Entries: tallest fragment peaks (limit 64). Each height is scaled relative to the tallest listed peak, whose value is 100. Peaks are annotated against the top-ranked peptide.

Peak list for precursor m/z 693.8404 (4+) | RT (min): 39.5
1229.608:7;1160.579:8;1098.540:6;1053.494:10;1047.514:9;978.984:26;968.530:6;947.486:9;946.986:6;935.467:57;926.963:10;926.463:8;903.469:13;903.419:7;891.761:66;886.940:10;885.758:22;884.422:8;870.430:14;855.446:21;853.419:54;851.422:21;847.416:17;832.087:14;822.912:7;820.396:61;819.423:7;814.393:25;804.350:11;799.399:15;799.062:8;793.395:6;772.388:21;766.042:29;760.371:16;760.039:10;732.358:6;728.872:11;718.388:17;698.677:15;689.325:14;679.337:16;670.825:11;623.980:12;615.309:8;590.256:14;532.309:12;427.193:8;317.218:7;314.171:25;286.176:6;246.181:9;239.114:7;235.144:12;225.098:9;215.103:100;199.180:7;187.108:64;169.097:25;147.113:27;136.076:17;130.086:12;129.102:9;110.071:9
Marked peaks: b2 = 215.103; y24+++ = 891.761; a2 = 187.108; y22+++ = 820.396; y17++ = 935.467; y23+++ = 853.419; y21+++ = 766.042; y1 = 147.113; y18++ = 978.984; y14-NH3++ = 814.393; b3 = 314.171; int. PA = 169.097; y15++ = 851.422; y7 = 855.446; y6 = 718.388; Imm-Y = 136.076; y19+++ = 698.677; y17-CH4SO++ = 903.469; y17+++ = 623.980; y1-NH3 = 130.086; y5 = 532.309; y11-NH3++ = 670.825; y12++ = 728.872; y16++ = 886.940; b10-H2O = 1053.494; y17-H2O++ M+1 = 926.963; y1-H2O = 129.102; y18-CH4SO++ M+1 = 947.486; y2 = 246.181; y19++ = 1047.514; Imm-H = 110.071; int. HS = 225.098; y17-H2O++ = 926.463; y10++ = 615.309; int. TTHS = 427.193; int. TH = 239.114; y10 = 1229.608; y15-CH4SO++ = 819.423; y14++ = 822.912; y3 = 317.218; b8 = 903.419; y8 = 968.530; y18-CH4SO++ = 946.986; a3 = 286.176; y9-NH3 = 1098.540; y20+++ = 732.358
Matches:
1. VDVYTTHSPAGTSVQNM[Oxidation]LHWSQAVK 0.99
Mass error: -0.4 ppm | Cleavages seen: 20 of 24 | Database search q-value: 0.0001 | Source protein: Lysosomal acid lipase/cholesteryl ester hydrolase (LIPA, P38571) | Protein positions: 277-301 | Residues whose order the peaks leave open: T12-S13, V14-Q15, N16-M17, S21-Q22

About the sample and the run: The sample originates from Homo sapiens. Experimental condition: material: PBMC-derived macrophages; treatment: IFN-gamma; dose: 10 ng/mL; time: 48 h; medium: RPMI-1640 with 5% human serum and M-CSF. Protease for the digest: trypsin. Fragmentation by HCD; spectra measured on Orbitrap Exploris 480.